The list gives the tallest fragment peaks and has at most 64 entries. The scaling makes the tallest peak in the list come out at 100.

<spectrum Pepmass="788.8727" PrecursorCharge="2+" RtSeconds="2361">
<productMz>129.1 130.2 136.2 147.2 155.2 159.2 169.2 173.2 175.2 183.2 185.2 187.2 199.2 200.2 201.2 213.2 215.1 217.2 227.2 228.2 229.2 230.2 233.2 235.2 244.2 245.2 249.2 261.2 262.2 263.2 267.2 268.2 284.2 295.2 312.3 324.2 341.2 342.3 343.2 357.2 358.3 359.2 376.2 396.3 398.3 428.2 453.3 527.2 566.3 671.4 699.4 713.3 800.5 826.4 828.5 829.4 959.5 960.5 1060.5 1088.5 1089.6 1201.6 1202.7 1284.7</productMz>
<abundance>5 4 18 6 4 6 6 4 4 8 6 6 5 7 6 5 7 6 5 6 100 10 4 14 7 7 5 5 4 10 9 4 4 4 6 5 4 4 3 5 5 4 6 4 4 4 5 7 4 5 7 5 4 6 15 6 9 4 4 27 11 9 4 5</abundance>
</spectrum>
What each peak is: 229.2 = y2; 263.2 = b2; 699.4 = b6; 828.5 = b7; 959.5 = b8; 1088.5 = b9; 235.2 = a2; 671.4 = a6; 800.5 = a7; 1060.5 = a9; 1201.6 = y10 or b10; 136.2 = Y immonium; 829.4 = b7 13C; 960.5 = b8 13C; 1089.6 = b9 13C
Putative peptide: VYIGEHEMEIM[Oxidation]PL
How sure: 0.98
Also possible: -
Modifications: oxidation on M11; Molecular formula: C70H109N15O22S2; Monoisotopic mass: 1575.7313 Da; Bonds covered: 6 of 12; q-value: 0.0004; From protein: Larval-specific very high density lipoprotein precursor (726182, A0A7M6UWP8); Protein positions: 1400-1412; Precursor neutral mass: 1575.731 Da; Specificity: one end was not made by the enzyme

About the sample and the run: The sample was taken from Apis mellifera. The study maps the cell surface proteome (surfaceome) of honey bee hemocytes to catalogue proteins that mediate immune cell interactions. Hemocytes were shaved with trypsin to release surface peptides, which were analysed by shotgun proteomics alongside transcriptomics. Recorded for this sample: material: hemocytes; extract: cell-surface tryptic shaving peptides. The protein sample was treated with trypsin for digestion. Instrument used: Orbitrap Exploris 240. Fragmentation used: HCD. Expect fragment mass errors of up to 0.5 m/z.